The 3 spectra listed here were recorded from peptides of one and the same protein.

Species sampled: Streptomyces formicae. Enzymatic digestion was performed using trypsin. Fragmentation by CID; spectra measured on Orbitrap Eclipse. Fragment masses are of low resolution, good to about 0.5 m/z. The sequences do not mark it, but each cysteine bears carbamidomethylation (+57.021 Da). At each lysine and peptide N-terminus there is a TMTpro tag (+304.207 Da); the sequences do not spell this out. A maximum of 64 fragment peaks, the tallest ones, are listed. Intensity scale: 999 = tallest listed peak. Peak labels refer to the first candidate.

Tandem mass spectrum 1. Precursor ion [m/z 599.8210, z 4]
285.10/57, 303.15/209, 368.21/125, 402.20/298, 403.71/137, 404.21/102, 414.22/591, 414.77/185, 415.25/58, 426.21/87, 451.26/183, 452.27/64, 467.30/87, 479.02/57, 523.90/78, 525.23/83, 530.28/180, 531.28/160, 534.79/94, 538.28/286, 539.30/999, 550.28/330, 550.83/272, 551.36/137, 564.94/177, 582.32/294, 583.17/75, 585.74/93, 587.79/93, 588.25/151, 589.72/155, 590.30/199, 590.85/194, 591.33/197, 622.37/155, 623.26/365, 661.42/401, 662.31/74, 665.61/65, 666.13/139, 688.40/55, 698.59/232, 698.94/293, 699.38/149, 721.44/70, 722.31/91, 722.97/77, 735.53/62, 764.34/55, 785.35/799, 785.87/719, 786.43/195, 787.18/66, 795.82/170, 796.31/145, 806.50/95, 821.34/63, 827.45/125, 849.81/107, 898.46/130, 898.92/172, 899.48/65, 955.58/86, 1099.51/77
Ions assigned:
  303.15 y(3)
  402.20 y(4)
  530.28 y(5)
  827.45 y(8)
  414.22 y(8)²⁺
  479.02 y(9)²⁺
  585.74 y(11)²⁺
  795.82 y(14)²⁺
  622.37 b(3)
  735.53 b(4)
  806.50 b(5)
  785.35 b(11)²⁺
  898.92 b(13)²⁺
  285.10 y(3)-H2O
Leading candidate: AFVLAPWHDVEPEAQVAGR - 0.99

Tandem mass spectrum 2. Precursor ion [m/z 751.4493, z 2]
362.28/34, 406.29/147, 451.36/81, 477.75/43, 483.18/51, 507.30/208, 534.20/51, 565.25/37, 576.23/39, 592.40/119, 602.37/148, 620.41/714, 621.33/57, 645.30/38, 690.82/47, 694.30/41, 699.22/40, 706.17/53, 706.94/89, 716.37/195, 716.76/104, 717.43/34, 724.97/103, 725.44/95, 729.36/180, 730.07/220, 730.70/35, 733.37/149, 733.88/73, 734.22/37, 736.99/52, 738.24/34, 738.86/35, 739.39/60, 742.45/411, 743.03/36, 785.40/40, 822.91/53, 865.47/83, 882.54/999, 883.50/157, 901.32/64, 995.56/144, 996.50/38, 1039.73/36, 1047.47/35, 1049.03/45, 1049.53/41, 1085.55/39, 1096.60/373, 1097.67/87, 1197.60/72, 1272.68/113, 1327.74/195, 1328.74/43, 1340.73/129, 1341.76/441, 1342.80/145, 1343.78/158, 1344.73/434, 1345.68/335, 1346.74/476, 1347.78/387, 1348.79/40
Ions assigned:
  785.40 y(7)
  882.54 y(8)
  995.56 y(9)
  1096.60 y(10)
  406.29 b(1)
  507.30 b(2)
  620.41 b(3)
  717.43 b(4)
  1085.55 b(8)
  1327.74 b(10)
  865.47 y(8)-NH3
  602.37 b(3)-H2O
  592.40 a(3)
  742.45 precursor-H2O²⁺
  621.33 b(3) iso1
  883.50 y(8) iso1
  996.50 y(9) iso1
  1097.67 y(10) iso1
  1328.74 b(10) iso1
Leading candidate: TTLPPASLLER - 0.98

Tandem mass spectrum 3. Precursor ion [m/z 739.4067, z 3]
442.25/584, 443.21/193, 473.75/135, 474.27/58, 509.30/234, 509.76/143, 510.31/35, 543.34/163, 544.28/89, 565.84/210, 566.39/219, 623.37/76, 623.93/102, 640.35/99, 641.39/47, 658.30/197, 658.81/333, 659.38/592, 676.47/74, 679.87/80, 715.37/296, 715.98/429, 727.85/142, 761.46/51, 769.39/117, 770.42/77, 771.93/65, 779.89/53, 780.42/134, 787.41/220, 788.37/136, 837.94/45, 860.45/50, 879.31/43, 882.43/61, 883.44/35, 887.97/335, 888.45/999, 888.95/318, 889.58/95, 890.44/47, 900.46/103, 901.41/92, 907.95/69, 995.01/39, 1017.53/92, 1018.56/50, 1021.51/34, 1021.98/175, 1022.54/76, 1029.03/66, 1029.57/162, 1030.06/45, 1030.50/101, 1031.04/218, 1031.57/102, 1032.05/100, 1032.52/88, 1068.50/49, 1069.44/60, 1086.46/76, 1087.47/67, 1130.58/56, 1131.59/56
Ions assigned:
  442.25 y(4)
  543.34 y(5)
  658.30 y(6)
  787.41 y(7)
  900.46 y(8)
  1086.46 y(10)
  761.46 b(4)
  1017.53 b(7)
  1130.58 b(8)
  623.37 b(9)²⁺
  658.81 b(10)²⁺
  715.37 b(11)²⁺
  780.42 b(12)²⁺
  888.45 b(14)²⁺
  1021.51 b(17)²⁺
  640.35 y(6)-H2O
  769.39 y(7)-H2O
  882.43 y(8)-H2O
  1068.50 y(10)-H2O
  443.21 y(4) iso1
  788.37 y(7) iso1
  1018.56 b(7) iso1
  1087.47 y(10) iso1
Leading candidate: LETLQGAIDALEDTPGLR - 0.99

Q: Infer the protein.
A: 2-amino-4-hydroxy-6-hydroxymethyldihydropteridine diphosphokinase (KY5_4455c, A0A291QDD3).

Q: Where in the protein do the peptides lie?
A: LETLQGAIDALEDTPGLR (50-67), TTLPPASLLER (99-109), AFVLAPWHDVEPEAQVAGR (158-176).

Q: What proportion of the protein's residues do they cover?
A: The protein has 203 residues and they cover 48 of them (24%).